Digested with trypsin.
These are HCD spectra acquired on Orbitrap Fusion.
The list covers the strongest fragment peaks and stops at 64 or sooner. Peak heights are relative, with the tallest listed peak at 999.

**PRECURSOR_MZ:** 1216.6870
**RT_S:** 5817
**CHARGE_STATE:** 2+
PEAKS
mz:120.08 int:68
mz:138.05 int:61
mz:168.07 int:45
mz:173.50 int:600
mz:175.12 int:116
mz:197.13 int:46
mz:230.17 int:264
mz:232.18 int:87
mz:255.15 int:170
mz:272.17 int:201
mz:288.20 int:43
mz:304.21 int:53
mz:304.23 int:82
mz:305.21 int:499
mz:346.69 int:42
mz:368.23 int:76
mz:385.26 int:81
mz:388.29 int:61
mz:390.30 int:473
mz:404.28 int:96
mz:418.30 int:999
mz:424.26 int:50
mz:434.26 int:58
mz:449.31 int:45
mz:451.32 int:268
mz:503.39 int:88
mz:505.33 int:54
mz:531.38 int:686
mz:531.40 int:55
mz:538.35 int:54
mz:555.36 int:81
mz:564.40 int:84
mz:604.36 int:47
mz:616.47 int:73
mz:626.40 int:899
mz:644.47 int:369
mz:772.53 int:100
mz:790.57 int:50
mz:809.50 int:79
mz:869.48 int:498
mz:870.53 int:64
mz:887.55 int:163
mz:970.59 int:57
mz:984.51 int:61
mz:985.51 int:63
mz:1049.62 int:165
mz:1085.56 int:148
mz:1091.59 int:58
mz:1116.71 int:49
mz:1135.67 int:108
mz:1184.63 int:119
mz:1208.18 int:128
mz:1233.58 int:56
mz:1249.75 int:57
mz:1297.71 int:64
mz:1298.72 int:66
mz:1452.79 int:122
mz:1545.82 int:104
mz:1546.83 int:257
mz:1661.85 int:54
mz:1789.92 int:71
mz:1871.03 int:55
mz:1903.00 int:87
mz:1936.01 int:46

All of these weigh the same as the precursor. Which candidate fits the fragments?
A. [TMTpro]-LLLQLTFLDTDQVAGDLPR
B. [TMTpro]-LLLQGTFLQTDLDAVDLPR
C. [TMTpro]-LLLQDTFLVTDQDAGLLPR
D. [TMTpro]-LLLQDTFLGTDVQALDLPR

Option C.

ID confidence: 0.99
Assigned peaks: y1 (175.12); y2 (272.17); y3 (385.26); y5 (555.36); y6 (626.40); y8 (869.48); y9 (984.51); y10 (1085.56); y11 (1184.63); y12 (1297.71); y14 (1545.82); b1 (418.30); b2 (531.38); b3 (644.47); b4 (772.53); b5 (887.55); b7 (1135.67); y2-NH3 (255.15); y3-NH3 (368.23); b5-NH3 (870.53); b6-H2O (970.59); a1 (390.30); a2 (503.39); a3 (616.47); p-NH3²⁺ (1208.18); imm. F (120.08); intact tag (305.21); y9+i (985.51); y12+i (1298.72)